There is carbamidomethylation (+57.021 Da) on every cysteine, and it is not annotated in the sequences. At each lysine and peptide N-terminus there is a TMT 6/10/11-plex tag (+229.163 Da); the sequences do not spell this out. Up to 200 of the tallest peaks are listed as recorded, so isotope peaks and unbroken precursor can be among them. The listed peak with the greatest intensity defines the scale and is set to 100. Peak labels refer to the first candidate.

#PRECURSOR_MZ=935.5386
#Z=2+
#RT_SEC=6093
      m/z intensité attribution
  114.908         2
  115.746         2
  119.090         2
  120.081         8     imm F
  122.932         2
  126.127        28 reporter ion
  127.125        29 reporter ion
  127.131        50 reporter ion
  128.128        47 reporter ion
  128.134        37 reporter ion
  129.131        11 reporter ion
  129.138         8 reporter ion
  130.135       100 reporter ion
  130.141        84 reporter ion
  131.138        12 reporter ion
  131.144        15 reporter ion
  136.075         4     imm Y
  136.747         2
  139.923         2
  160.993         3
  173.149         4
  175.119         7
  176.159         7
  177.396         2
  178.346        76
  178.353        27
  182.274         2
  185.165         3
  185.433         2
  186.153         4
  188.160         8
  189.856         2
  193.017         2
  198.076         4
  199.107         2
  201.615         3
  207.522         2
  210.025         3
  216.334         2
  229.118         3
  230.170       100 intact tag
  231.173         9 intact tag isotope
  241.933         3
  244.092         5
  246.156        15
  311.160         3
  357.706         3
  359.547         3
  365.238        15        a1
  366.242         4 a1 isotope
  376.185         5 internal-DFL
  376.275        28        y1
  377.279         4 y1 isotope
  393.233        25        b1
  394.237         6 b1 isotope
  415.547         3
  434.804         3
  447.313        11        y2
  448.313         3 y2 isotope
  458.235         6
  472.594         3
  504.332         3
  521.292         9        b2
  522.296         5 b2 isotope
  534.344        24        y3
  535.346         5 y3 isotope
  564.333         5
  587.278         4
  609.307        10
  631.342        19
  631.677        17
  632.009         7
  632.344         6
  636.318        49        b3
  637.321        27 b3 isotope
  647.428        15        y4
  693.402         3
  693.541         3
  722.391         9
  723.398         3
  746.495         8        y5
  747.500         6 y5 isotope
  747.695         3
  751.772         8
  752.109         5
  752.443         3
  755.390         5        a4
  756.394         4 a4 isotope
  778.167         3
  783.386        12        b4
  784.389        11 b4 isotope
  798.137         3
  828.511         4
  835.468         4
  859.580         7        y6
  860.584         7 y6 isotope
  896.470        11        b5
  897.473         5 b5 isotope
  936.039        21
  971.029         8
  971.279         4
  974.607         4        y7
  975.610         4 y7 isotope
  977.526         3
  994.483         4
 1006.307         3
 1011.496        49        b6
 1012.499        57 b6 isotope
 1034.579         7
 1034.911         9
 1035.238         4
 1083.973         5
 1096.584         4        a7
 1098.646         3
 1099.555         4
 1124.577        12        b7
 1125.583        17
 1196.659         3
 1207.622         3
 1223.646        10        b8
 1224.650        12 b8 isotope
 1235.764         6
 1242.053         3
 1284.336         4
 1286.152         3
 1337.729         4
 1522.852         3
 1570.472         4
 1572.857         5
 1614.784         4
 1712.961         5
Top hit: YQDFLDIVLSAK
Estimated confidence: confident
Modified residues: only the fixed ones; Chemical formula: C82[13C]8H142N16[15N]2O24; Calculated monoisotopic mass: 1869.0653 Da; Mass error: -1.4 ppm; Explained intensity: 67%; Cleavages seen: 11 of 11; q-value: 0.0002; From protein: Cytochrome P450 4X1 (CYP4X1, Q8N118)

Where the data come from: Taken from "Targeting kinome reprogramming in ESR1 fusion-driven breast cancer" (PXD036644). The study's record names Homo sapiens and Mus musculus. Sample details: material: patient-derived xenograft tumor; clinical group: ER-positive breast cancer; fraction: 04. The protein sample was treated with trypsin for digestion. Fragmentation was carried out by HCD, with LTQ Orbitrap as the instrument.